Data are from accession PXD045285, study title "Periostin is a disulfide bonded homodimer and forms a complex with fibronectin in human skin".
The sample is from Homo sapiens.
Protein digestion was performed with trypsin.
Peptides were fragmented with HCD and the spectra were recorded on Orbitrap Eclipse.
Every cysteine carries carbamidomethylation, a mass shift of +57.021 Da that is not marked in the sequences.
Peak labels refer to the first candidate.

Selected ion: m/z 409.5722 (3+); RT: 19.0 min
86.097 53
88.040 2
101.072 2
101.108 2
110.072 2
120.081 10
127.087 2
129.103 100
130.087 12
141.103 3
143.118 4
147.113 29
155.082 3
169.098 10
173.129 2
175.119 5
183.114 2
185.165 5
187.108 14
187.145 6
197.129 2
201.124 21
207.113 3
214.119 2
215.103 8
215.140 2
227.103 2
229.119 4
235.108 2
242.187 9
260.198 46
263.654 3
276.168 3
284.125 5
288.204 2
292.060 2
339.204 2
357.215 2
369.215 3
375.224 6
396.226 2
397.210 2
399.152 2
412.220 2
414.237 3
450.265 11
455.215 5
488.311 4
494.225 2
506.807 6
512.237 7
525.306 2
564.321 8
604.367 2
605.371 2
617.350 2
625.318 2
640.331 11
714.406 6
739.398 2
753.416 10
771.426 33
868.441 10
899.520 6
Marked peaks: 147.113 is y1, 260.198 is y2, 375.224 is y3, 488.311 is y4, 617.350 is y5, 714.406 is y6, 771.426 is y7, 899.520 is y8, 450.265 is y8^2, 506.807 is y9^2, 564.321 is y10^2, 215.103 is b2, 739.398 is b7, 129.103 is y1-H2O, 130.087 is y1-NH3, 242.187 is y2-H2O, 357.215 is y3-H2O, 753.416 is y7-H2O, 187.108 is a2, 127.087 is internal-GP-CO, 155.082 is internal-GP, 201.124 is internal-DL-CO, 227.103 is internal-PE, 229.119 is internal-DL, 284.125 is internal-GPE, 397.210 is internal-GPEI, 412.220 is internal-KGPE, 414.237 is internal-DLKG, 455.215 is internal-PEID, 86.097 is imm. L/I, 88.040 is imm. D, 101.108 is imm. K
ID: VDLKGPEIDIK
Est. probability: 99%
Formula: C55H95N13O18 | Calculated monoisotopic mass: 1225.6918 Da | Explained intensity: 79% | Cleavages seen: 10 of 10 | Protein match: Protein AHNAK2 (AHNAK2, Q8IVF2) | Measured neutral mass: 1225.695 Da